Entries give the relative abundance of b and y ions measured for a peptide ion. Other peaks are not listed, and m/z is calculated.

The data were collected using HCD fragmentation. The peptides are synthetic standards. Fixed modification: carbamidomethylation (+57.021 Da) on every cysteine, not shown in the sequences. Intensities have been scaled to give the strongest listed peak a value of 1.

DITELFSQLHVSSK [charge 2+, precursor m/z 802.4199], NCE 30
- 1375.722;0.220 [y12]
- 1283.663;0.080 [b11]
- 1274.674;0.200 [y11]
- 1184.595;0.090 [b10]
- 1145.631;0.410 [y10]
- 1032.547;1.000 [y9]
- 934.452;0.070 [b8]
- 885.479;0.730 [y8]
- 798.447;0.110 [y7]
- 719.361;0.090 [b6]
- 688.364;0.290 [y12++]
- 670.388;0.180 [y6]
- 637.841;0.060 [y11++]
- 573.319;0.180 [y10++]
- 572.293;0.200 [b5]
- 557.304;0.350 [y5]
- 516.777;0.060 [y9++]
- 459.209;0.370 [b4]
- 420.245;0.170 [y4]
- 330.166;0.190 [b3]
- 321.177;0.370 [y3]
- 234.145;0.070 [y2]
- 229.118;0.390 [b2]
- 147.113;0.090 [y1]

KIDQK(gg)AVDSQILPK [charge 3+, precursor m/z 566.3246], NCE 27
- 1227.633;0.010 [b10]
- 1012.542;0.030 [b8]
- 970.557;0.140 [y9]
- 899.520;0.400 [y8]
- 897.515;0.060 [b7]
- 800.451;1.000 [y7]
- 798.447;0.290 [b6]
- 784.936;0.020 [y13++]
- 775.930;0.020 [b13++]
- 728.394;0.090 [y12++]
- 727.410;0.160 [b5]
- 685.424;0.310 [y6]
- 670.862;0.110 [b11++]
- 614.320;0.110 [b10++]
- 606.851;0.050 [y10++]
- 598.392;0.050 [y5]
- 550.291;0.030 [b9++]
- 506.775;0.090 [b8++]
- 485.272;0.090 [b4]
- 470.334;0.090 [y4]
- 450.263;0.040 [y8++]
- 449.261;0.120 [b7++]
- 400.729;0.010 [y7++]
- 399.727;0.180 [b6++]
- 364.208;0.080 [b5++]
- 357.250;0.120 [y3]
- 357.213;0.120 [b3]
- 343.216;0.010 [y6++]
- 244.166;0.550 [y2]
- 242.186;0.060 [b2]
- 147.113;0.050 [y1]

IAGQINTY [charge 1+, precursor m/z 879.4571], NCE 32
- 698.383;0.050 [b7]
- 597.336;0.080 [b6]
- 483.293;0.210 [b5]
- 397.172;0.050 [y3]
- 370.208;1.000 [b4]
- 283.129;0.110 [y2]
- 242.150;0.110 [b3]
- 185.128;0.390 [b2]
- 182.081;0.020 [y1]

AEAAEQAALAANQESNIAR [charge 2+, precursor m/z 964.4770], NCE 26
- 1585.793;0.030 [y15]
- 1456.750;0.110 [y14]
- 1368.639;0.030 [b14]
- 1328.692;0.290 [y13]
- 1257.655;0.460 [y12]
- 1239.596;0.040 [b13]
- 1186.617;0.500 [y11]
- 1111.538;0.020 [b12]
- 1073.533;1.000 [y10]
- 1002.496;0.900 [y9]
- 997.495;0.130 [b11]
- 931.459;0.500 [y8]
- 926.458;0.340 [b10]
- 864.437;0.030 [y17++]
- 855.421;0.440 [b9]
- 828.919;0.030 [y16++]
- 817.416;0.140 [y7]
- 793.400;0.040 [y15++]
- 742.337;0.370 [b8]
- 728.879;0.050 [y14++]
- 689.358;0.130 [y6]
- 671.299;0.330 [b7]
- 600.262;0.170 [b6]
- 560.315;0.150 [y5]
- 473.283;0.070 [y4]
- 472.204;0.120 [b5]
- 359.240;0.070 [y3]
- 343.161;0.130 [b4]
- 272.124;0.150 [b3]
- 246.156;0.170 [y2]
- 201.087;0.060 [b2]
- 175.119;0.080 [y1]